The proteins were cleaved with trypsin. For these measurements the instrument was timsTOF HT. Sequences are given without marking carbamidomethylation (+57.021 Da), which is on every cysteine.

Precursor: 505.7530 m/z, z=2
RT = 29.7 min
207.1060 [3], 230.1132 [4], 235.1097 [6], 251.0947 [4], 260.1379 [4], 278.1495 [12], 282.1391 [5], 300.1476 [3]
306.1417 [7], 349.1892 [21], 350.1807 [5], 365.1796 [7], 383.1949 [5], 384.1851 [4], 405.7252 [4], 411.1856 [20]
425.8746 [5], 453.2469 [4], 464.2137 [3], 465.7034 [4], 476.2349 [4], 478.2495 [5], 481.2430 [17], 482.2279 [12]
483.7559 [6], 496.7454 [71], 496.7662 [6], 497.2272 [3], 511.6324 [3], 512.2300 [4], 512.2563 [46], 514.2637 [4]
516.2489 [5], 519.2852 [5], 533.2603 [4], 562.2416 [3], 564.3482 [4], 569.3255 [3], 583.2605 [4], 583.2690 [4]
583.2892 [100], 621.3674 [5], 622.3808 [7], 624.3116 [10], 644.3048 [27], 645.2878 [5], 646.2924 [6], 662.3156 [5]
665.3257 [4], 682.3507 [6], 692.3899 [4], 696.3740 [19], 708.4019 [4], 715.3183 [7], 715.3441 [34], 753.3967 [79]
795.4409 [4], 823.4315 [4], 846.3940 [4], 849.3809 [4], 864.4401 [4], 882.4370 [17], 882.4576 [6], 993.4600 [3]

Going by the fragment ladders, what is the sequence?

Neutral mass 1009.491 Da (precursor m/z 505.7530, 2+).

y ladder (C-terminus first), start = water + proton (19.018):
y2 278.1495: +259.1317 = possibly K + M
y3 349.1892: +71.0397 = A
y4 512.2563: +163.0671 = Y
y5 583.2892: +71.0329 = A
y6 696.3740: +113.0848 = L/I
y7 753.3967: +57.0227 = G
y8 882.4370: +129.0403 = E
From the last y ion to the whole peptide (MH+): 128.06 = Q

Reading, N- to C-terminus: QEGLAYA[gap 259.1317] (unresolved stretches are given as masses). Each L may be isoleucine.

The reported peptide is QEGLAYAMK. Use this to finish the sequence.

The gap of 259.1317 is MK, calculated 259.135.
Peptide mass: 1009.490 Da (calculated).

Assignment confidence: near certain, 99%
Ions assigned: a2 at 230.11, y2 at 278.15, int. AYA at 306.14, y3 at 349.19, b4-NH3 at 411.19, b5-H2O at 481.24, b5-NH3 at 482.23, precursor-H2O(2+) at 496.75, y4 at 512.26, y5 at 583.29, b6-H2O at 644.30, b6-NH3 at 645.29, b6 at 662.32, y6 at 696.37, b7-H2O at 715.34, y7 at 753.40, y8 at 882.44